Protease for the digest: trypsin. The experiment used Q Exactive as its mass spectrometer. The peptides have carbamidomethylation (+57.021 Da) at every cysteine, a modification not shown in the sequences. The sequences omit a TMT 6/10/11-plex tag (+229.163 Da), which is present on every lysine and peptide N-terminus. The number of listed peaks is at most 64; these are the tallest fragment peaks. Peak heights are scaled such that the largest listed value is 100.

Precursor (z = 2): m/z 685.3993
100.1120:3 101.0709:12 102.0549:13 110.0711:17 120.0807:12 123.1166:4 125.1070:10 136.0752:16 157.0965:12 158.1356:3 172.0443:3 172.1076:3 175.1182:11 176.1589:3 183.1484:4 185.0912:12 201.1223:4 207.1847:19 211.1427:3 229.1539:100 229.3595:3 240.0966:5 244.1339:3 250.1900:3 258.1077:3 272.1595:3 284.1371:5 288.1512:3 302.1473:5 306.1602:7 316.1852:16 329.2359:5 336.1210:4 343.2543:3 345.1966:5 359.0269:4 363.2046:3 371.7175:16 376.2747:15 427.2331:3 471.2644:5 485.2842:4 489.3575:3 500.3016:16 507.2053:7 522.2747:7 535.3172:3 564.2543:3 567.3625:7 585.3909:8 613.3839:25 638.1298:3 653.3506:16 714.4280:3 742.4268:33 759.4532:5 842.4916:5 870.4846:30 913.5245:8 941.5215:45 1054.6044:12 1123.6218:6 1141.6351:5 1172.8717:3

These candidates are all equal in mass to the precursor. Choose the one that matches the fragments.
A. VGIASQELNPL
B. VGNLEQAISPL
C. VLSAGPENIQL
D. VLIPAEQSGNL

B fits best.

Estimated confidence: 99%
Fragment ions: 229.1539 y2, 316.1852 y3, 329.2359 b1, 500.3016 b3, 613.3839 b4, 742.4268 b5, 870.4846 b6, 941.5215 b7, 1054.6044 b8, 1141.6351 b9, 211.1427 y2-H2O, 1123.6218 b9-H2O, 585.3909 a4, 714.4280 a5, 842.4916 a6, 913.5245 a7, 157.0965 SP-CO internal, 185.0912 SP internal, 201.1223 IS internal, 240.0966 EQ-H2O internal, 258.1077 EQ internal, 272.1595 AIS internal, 101.0709 immonium Q, 102.0549 immonium E